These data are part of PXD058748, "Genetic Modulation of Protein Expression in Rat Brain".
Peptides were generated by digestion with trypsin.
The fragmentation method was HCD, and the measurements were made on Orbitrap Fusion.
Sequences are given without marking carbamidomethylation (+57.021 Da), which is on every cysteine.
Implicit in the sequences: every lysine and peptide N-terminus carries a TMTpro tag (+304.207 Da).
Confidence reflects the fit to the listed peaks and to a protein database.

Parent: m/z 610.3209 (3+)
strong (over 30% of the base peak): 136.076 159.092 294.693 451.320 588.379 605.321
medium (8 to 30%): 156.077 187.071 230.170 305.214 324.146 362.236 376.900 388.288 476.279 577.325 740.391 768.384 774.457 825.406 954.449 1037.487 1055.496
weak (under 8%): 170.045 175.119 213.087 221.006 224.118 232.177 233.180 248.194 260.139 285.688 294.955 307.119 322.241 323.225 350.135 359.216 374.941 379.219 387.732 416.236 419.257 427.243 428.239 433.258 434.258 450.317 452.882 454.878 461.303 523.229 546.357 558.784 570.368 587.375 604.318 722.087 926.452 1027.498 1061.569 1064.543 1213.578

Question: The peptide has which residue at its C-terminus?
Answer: Residue: lysine (K).

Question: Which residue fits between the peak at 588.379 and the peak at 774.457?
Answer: Subtraction gives 186.078, which matches the residue mass of tryptophan (W) (186.079).

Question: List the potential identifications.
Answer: GGGEYGETWHK, probability 0.99

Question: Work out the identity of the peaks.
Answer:
m/z 451.320: y1
m/z 588.379: y2
m/z 294.693: y2++
m/z 774.457: y3
m/z 387.732: y3++
m/z 1061.569: y6
m/z 362.236: b1
m/z 419.257: b2
m/z 476.279: b3
m/z 605.321: b4
m/z 768.384: b5
m/z 825.406: b6
m/z 954.449: b7
m/z 1055.496: b8
m/z 570.368: y2-H2O
m/z 379.219: y3-NH3++
m/z 1037.487: b8-H2O
m/z 577.325: a4
m/z 740.391: a5
m/z 926.452: a7
m/z 1027.498: a8
m/z 604.318: precursor-H2O+++
m/z 187.071: GE internal
m/z 324.146: WH internal
m/z 350.135: GEY internal
m/z 136.076: immonium Y
m/z 159.092: immonium W
m/z 305.214: intact tag